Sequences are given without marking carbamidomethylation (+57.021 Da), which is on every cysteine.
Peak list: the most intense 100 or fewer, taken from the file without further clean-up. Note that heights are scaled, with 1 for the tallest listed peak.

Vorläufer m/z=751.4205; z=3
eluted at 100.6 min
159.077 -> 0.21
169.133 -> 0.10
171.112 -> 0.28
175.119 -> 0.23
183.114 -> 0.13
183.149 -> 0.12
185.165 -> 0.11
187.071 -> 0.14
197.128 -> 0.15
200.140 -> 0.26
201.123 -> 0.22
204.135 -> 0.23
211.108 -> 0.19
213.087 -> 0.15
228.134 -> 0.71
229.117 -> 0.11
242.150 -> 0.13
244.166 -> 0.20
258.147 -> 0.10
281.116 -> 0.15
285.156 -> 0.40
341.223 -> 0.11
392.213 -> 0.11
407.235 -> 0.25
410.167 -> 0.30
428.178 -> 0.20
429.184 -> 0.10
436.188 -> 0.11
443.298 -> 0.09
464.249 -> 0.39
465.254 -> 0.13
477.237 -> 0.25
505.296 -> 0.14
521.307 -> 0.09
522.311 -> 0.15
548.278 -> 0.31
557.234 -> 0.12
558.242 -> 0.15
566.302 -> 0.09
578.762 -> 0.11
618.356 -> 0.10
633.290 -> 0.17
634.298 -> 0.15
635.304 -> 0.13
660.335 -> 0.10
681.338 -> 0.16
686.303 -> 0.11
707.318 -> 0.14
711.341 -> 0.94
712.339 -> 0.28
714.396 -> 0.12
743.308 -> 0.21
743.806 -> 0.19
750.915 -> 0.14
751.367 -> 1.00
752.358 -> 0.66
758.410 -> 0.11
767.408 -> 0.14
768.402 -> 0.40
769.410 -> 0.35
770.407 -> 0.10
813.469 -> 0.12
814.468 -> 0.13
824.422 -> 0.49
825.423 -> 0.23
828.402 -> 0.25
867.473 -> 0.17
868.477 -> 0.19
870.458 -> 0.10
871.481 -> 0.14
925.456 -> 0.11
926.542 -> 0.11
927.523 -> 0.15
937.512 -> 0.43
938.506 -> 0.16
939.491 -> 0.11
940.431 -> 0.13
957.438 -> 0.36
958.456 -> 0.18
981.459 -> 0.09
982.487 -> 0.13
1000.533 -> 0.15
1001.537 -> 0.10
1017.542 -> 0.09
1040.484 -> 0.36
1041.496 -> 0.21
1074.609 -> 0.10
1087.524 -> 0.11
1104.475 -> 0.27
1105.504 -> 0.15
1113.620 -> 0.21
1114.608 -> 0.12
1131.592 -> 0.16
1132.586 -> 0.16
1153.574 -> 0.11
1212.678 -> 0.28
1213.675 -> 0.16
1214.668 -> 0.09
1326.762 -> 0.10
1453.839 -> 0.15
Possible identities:
- VQLQTTQGAIVIELDAEKAPK (99%)
Calculated mass: 2251.2424 Da
Precursor error: -1.2 ppm
Intensity explained: 14%
Bond coverage: 10 of 20
Protein: Peptidyl-prolyl cis-trans isomerase (ppiB, Q1LPF8)
Protein positions: 4-24
Protein's organism: Cupriavidus metallidurans
Order taken from the database: V1-Q2, Q4-Q7, G8-I10, D15-E17, K18-A19, P20-K21
Annotated peaks: 228.13: b2, 1212.68: y11, 200.14: a2, 1113.62: y10, 244.17: y2, 211.11: b2-NH3, 1213.68: y11 13C, 1000.53: y9, 1453.84: y14, 871.48: y8, 758.41: y7, 341.22: b3, 1001.54: y9 13C, 443.30: y4

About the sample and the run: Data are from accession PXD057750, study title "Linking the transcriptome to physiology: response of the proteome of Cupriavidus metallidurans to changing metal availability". The sample under study is from Cupriavidus metallidurans CH34. The sample: medium: Tris-buffered mineral salt medium with sodium gluconate. Proteins were cut into peptides with trypsin. Precursors were fragmented using HCD; instrument: Orbitrap Exploris 480.